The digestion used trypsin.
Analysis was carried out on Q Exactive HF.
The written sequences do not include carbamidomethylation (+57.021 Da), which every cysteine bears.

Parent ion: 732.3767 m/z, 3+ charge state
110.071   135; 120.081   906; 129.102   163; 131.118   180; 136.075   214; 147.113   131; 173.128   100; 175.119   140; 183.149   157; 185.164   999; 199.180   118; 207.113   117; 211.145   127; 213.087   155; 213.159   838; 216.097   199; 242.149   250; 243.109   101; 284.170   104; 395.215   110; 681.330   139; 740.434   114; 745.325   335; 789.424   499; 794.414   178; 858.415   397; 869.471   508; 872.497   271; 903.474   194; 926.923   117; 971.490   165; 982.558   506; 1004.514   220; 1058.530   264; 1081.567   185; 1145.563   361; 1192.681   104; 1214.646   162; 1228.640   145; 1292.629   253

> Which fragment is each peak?
147.113 [y(1)] | 284.170 [y(2)] | 745.325 [y(6)] | 858.415 [y(7)] | 971.490 [y(8)] | 1058.530 [y(9)] | 1145.563 [y(10)] | 1292.629 [y(11)] | 213.159 [b(2)] | 129.102 [y(1)-H2O] | 243.109 [y(4)-NH3^2] | 681.330 [y(6)-CH4SO] | 794.414 [y(7)-CH4SO] | 1081.567 [y(10)-CH4SO] | 926.923 [y(16)-NH3^2] | 185.164 [a(2)] | 216.097 [internal-NT] | 242.149 [internal-LQ] | 110.071 [immonium H] | 120.081 [immonium F]

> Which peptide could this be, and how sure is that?
VLLQNTSFFSSLLNEM(+15.99)AHK
Confidence in the match: 0.99